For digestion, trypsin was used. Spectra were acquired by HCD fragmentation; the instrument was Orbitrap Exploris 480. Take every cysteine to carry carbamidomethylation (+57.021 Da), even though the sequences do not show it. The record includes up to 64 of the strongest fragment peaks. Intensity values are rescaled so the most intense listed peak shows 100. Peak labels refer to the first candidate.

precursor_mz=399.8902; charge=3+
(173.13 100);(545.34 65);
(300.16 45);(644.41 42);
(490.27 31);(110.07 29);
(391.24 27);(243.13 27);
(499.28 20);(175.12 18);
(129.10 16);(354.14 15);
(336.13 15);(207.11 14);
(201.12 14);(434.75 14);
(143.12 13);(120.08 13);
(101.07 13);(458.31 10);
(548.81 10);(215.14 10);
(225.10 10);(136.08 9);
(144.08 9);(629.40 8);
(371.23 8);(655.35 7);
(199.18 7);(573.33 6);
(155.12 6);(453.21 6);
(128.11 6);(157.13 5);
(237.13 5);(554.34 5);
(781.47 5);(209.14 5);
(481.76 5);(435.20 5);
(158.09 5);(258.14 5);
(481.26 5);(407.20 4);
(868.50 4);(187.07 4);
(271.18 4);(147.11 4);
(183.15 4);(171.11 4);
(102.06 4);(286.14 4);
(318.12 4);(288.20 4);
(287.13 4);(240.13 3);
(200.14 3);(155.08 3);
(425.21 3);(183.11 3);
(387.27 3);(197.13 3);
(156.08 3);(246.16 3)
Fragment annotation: [(175.12, "y1 +R"), (288.20, "y2 +L"), (387.27, "y3 +V"), (458.31, "y4 +A"), (545.34, "y5 +S"), (644.41, "y6 +V"), (781.47, "y7 +H"), (391.24, "y7^2+"), (868.50, "y8 +S"), (434.75, "y8^2+"), (499.28, "y9^2+ +E"), (548.81, "y10^2+ +V"), (201.12, "b2 +TV"), (158.09, "y1-17"), (271.18, "y2-17"), (490.27, "y9-18^2+"), (183.11, "b2-18"), (173.13, "a2"), (143.12, "AV-28 internal"), (171.11, "AV internal"), (209.14, "HV-28 internal"), (225.10, "SH internal"), (237.13, "HV internal"), (240.13, "VSA-18 internal"), (258.14, "VSA internal"), (336.13, "ESH-18 internal"), (354.14, "ESH internal"), (371.23, "SAVL internal"), (453.21, "VESH internal"), (102.06, "immonium E"), (110.07, "immonium H")]
Possible peptides:
- TVESHVSAVLR [99%]
Chemical formula: C51H88N16O17 | Monoisotopic mass: 1196.6513 Da | Observed mass: 1196.649 Da